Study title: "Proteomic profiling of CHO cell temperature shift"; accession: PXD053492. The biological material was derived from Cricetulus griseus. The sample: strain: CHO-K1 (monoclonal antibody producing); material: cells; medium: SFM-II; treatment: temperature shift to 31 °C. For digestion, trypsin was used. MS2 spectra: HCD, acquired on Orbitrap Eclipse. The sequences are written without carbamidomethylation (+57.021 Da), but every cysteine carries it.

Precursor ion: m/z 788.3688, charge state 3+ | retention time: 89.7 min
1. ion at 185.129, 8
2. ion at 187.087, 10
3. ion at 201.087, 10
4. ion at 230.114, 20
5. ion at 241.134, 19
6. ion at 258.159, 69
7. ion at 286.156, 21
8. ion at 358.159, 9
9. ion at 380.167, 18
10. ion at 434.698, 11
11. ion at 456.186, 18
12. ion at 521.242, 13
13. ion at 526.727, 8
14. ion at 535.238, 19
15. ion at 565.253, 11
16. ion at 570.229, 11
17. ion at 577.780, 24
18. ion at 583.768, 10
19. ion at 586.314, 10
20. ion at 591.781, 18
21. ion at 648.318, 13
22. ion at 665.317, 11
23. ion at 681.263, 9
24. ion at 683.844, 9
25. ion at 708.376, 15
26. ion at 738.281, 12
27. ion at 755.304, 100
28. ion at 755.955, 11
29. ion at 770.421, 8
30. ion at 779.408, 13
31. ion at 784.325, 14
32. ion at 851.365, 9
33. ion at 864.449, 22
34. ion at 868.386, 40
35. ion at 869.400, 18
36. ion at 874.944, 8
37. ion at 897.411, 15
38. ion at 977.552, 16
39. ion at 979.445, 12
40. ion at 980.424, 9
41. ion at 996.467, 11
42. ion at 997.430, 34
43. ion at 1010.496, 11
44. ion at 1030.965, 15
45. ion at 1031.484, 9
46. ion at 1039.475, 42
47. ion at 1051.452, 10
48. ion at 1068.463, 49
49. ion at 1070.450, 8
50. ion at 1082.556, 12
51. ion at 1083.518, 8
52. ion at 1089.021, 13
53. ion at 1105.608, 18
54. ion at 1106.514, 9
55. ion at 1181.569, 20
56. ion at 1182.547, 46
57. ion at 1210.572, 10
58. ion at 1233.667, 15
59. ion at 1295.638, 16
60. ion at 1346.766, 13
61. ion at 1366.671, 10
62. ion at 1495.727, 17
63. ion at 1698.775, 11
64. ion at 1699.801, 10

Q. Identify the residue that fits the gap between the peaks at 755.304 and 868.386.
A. The peaks are 113.082 apart, matching leucine or isoleucine (L/I) with residue mass 113.084.

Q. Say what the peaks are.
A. y4+ (456.186) | y5+ (570.229) | y7+ (755.304) | y8+ (868.386) | y8++ (434.698) | y9+ (997.430) | y10+ (1068.463) | y11+ (1181.569) | y15+ (1698.775) | y19++ (1039.475) | y20++ (1089.021) | b2+ (286.156) | b6+ (665.317) | b9++ (535.238) | b10+ (1182.547) | b10++ (591.781) | b11+ (1295.638) | b11++ (648.318) | b12+ (1366.671) | b12++ (683.844) | b13+ (1495.727) | y6-NH3+ (681.263) | y7-NH3+ (738.281) | y8-NH3+ (851.365) | y9-NH3+ (980.424) | y19-NH3++ (1030.965) | b9-H2O+ (1051.452) | b9-NH3++ (526.727) | b20-H2O++ (1106.514) | a2+ (258.159) | int IA (185.129) | int AE (201.087) | int QNH (380.167)

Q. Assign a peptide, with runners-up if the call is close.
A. WVGGQHPCFIIAEIGQNHQGD
Conf.: 99%
Competing matches: none

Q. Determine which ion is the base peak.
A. Identity of m/z 755.304: y7+ - the last 7 residues (GQNHQGD), charge 1+.

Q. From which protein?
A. N-acetylneuraminate-9-phosphate synthase (I79_006290, G3H7F9), residues 12 to 32; the same sequence is also encoded elsewhere (other genes: 1).